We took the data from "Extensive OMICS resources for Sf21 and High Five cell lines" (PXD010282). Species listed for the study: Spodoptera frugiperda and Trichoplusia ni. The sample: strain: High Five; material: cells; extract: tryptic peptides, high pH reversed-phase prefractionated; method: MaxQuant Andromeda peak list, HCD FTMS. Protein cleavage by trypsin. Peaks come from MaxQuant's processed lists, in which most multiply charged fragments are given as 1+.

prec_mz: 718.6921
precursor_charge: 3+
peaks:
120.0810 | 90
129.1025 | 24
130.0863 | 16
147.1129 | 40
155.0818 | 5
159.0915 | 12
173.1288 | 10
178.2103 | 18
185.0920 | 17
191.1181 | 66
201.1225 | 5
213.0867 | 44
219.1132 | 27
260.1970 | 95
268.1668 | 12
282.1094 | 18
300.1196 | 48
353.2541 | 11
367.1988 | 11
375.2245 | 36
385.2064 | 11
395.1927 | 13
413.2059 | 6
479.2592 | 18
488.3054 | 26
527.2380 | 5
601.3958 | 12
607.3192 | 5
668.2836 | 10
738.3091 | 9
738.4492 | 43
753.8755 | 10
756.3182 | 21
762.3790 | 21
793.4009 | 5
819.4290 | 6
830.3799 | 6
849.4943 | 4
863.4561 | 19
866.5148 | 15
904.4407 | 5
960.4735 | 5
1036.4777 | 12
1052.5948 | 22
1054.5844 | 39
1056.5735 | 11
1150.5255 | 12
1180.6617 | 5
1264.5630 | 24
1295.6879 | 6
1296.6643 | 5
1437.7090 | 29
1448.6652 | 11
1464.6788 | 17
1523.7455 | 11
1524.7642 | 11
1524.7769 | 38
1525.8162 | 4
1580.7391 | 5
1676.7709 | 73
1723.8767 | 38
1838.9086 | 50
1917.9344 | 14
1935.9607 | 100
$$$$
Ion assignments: y1 +K at 147.1129, y2 +L at 260.1970, y3 +D at 375.2245, y4 +L at 488.3054, y5 +L at 601.3958, y6 +H at 738.4492, y7 +Q at 866.5148, y8 +W at 1052.5948, y9 +Q at 1180.6617, y10 +D at 1295.6879, y12 +NN at 1523.7455, y12++ at 762.3790, y14 +SI at 1723.8767, y15 +D at 1838.9086, y16 +P at 1935.9607, b2 +FA at 219.1132, y1-H2O at 129.1025, y1-NH3 at 130.0863, y7-NH3 at 849.4943, y12-NH3++ at 753.8755, y16-H2O at 1917.9344, a2 at 191.1181, internal-SI-CO at 173.1288, internal-PD-CO at 185.0920, internal-SI at 201.1225, internal-PD at 213.0867, internal-PDS-H2O at 282.1094, internal-PDS at 300.1196, internal-PDSI at 413.2059, internal-HLLD at 479.2592, immonium F at 120.0810, immonium W at 159.0915
Top hit: FAPDSINNDQWQHLLDLK, 99%
Modified residues: none
Elemental formula: C97H144N26O30
Calculated mass: 2153.0542 Da
Share of listed intensity explained: 67%
Backbone bonds with an ion: 14 of 17
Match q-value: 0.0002
Source protein: RNA (guanine-9-)-methyltransferase domain-containing protein 1 (LOC113501930, A0A7E5WF67)
Position in protein: 85-102
Taxon: Trichoplusia ni